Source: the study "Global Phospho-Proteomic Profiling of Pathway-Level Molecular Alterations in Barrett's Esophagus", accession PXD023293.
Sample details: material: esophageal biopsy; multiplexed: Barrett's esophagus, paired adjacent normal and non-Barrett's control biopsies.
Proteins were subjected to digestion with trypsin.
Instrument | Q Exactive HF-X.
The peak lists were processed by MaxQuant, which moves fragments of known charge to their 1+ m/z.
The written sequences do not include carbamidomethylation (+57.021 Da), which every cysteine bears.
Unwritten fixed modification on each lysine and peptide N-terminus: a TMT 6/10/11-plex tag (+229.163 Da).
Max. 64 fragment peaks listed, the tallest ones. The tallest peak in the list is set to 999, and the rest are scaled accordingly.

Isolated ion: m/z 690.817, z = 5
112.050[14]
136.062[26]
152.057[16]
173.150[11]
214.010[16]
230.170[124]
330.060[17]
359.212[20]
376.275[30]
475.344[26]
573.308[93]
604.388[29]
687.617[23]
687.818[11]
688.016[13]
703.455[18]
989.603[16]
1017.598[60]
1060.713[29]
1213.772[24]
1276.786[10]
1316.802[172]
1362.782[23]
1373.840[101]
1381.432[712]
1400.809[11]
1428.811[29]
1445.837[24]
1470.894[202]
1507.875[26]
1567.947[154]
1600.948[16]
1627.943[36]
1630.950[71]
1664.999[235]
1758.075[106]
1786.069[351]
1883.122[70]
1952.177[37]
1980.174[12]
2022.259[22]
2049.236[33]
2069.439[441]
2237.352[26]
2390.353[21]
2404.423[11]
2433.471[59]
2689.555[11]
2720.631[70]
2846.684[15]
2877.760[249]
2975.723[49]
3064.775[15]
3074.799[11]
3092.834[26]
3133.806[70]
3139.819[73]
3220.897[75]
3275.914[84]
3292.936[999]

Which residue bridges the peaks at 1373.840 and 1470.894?
They sit 97.054 apart, and that matches proline (P) (residue mass 97.053).

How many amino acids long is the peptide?
21 residues.

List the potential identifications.
1) EVDSKPVSQKPPPPSEKVEVK | confident, 99%

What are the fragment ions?
230.17 (whole tag); 359.21 (b1); 376.28 (y1); 475.34 (y2); 573.31 (b3); 604.39 (y3); 703.46 (y4); 989.60 (a5); 1017.60 (b5); 1060.71 (y5); 1276.79 (y7); 1373.84 (y8); 1400.81 (a9); 1428.81 (b9); 1470.89 (y9); 1567.95 (y10); 1665.00 (y11); 1758.08 (a10); 1786.07 (b10); 1883.12 (b11); 1952.18 (a12); 1980.17 (b12); 2022.26 (y12); 2237.35 (y14); 2390.35 (b16); 2433.47 (y16); 2846.68 (b18); 2877.76 (y18); 2975.72 (b19); 3074.80 (b20)

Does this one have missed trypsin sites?
1, after K17.